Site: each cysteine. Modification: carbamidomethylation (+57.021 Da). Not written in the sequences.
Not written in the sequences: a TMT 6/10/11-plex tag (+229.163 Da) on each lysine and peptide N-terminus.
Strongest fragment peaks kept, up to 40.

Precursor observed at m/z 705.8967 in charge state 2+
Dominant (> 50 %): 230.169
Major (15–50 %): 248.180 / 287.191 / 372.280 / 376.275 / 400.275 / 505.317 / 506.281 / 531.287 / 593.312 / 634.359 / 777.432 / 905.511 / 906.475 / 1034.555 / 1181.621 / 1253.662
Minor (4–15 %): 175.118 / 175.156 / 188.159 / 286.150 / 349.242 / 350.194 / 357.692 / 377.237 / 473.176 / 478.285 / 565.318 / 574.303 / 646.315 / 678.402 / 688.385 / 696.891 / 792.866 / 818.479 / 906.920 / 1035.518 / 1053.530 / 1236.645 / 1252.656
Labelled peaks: y1 at 376.275; y2 at 505.317; y3 at 634.359; y5 at 818.479; y6 at 905.511; y7 at 1034.555; b1 at 377.237; b2 at 506.281; b3 at 593.312; b5 at 777.432; b6 at 906.475; b7 at 1035.518; b4-18 at 688.385; a1 at 349.242; a2 at 478.285; a3 at 565.318; prec-18^2 at 696.891; intact tag at 230.169
Rank 1: FESLAEEK, probability 99%
Modified residues: only the fixed ones | Calculated monoisotopic mass: 1409.7808 Da | Precursor mass error: -1.4 ppm | Bonds covered: 6 of 7 | Protein match: Hematopoietic lineage cell-specific protein (Hcls1, P49710) | Location: 242-249 | Organism: Mus musculus | Observed mass: 1409.779 Da | Order not fixed by the main ion series: L4-A5

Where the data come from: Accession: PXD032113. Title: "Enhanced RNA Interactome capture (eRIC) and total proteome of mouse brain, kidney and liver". The sample derives from Mus musculus. Sample details: strain: C57BL/6J; genotype: wild type. Enzymatic digestion was performed using trypsin. Instrument = Orbitrap Fusion Lumos.